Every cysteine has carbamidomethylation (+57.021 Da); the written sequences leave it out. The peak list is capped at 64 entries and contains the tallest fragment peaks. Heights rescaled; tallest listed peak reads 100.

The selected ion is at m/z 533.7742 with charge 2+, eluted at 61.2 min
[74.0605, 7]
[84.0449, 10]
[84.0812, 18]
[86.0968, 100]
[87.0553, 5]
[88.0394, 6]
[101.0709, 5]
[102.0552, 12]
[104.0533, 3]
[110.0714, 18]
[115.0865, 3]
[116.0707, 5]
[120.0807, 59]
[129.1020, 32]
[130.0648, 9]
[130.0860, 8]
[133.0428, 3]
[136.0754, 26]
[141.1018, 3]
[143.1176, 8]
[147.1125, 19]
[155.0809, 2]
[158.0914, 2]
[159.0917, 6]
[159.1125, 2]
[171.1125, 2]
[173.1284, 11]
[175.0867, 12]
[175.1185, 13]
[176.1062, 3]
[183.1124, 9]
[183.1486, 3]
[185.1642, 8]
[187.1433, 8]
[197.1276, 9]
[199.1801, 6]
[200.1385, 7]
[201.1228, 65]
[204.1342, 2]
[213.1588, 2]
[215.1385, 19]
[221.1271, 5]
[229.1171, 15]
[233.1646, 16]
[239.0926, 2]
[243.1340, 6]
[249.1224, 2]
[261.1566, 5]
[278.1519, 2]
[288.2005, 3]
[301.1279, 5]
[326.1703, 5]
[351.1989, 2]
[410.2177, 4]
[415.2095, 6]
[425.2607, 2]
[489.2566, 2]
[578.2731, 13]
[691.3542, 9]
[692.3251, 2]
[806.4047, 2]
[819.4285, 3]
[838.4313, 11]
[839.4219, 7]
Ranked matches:
1. DIFIYHMK | 99%
Chemical formula: C51H75N11O12S | Calculated mass: 1065.5317 Da | Matched intensity: 64% | Bond coverage: 6 of 7
Annotated peaks:
m/z 147.1125: y1 +K
m/z 278.1519: y2 +M
m/z 415.2095: y3 +H
m/z 578.2731: y4 +Y
m/z 691.3542: y5 +I
m/z 838.4313: y6 +F
m/z 229.1171: b2 +DI
m/z 129.1020: y1-H2O
m/z 130.0860: y1-NH3
m/z 88.0394: a1
m/z 201.1228: a2
m/z 233.1646: internal-IF-CO
m/z 261.1566: internal-IF
m/z 301.1279: internal-YH
m/z 84.0812: immonium K-NH3
m/z 86.0968: immonium L/I
m/z 104.0533: immonium M
m/z 110.0714: immonium H
m/z 120.0807: immonium F
m/z 136.0754: immonium Y

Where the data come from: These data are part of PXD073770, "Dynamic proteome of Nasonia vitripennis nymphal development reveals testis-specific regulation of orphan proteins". Species of origin: Nasonia vitripennis. Cleavage enzyme: trypsin. Acquired on Q Exactive HF.